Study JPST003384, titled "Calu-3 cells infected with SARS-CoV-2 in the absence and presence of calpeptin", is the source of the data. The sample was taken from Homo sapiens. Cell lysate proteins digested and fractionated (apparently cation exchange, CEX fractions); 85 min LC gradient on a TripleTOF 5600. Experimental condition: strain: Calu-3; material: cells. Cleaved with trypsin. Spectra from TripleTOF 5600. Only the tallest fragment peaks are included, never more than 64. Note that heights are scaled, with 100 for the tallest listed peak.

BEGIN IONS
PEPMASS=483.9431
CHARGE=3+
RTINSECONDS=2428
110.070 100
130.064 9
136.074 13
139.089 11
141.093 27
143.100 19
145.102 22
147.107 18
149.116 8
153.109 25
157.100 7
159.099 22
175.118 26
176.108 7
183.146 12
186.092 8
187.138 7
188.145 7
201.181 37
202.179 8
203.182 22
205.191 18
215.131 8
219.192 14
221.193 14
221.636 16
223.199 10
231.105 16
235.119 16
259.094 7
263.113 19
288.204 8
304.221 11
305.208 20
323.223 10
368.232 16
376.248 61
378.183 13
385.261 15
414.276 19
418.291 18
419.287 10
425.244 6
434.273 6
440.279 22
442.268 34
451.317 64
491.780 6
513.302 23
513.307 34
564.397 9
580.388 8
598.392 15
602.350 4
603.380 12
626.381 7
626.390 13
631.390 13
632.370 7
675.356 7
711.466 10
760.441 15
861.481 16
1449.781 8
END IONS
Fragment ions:
175.12,y1
288.20,y2
385.26,y3
631.39,y5
760.44,y6
861.48,y7
442.27,b1
221.64,b1++
368.23,y3-NH3
414.28,a1
110.07,imm. H
Proposed peptide: (itraq8)-HFTEFVPLR
Probability correct: 99%
Modifications: an iTRAQ 8-plex tag on the N-terminus
Formula: C62[13C]7H104N17[15N]O16
Monoisotopic mass: 1448.8083 Da
Share of listed intensity explained: 25%
Bond coverage: 7 of 8
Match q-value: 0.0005
Organism: Homo sapiens